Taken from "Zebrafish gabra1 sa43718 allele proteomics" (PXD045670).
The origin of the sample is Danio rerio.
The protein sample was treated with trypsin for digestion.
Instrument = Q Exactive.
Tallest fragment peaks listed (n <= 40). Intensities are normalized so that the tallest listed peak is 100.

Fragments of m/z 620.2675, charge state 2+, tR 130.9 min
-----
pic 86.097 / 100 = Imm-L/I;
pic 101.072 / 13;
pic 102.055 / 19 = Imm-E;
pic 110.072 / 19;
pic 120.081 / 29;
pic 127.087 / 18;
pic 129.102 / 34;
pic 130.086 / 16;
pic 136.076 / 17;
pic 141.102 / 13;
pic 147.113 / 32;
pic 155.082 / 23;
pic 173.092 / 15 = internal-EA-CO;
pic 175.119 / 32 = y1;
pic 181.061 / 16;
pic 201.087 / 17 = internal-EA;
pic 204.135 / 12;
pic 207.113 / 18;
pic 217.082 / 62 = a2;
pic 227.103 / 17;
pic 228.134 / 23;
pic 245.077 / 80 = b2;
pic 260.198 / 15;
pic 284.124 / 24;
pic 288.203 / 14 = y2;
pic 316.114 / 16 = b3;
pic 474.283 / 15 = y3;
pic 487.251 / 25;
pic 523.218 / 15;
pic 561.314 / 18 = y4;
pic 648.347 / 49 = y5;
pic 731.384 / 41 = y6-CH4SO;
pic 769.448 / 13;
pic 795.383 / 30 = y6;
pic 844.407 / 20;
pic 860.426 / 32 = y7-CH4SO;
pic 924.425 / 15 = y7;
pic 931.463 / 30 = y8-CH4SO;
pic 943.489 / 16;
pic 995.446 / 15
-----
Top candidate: DEAEM(ox)SSWIR
P(correct): 0.99
Error: -2.7 ppm
Intensity explained: 57%
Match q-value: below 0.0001
Protein match: Spectrin beta chain (sptbn2, F1QXB0)
Protein's organism: Danio rerio
Precursor neutral mass: 1238.520 Da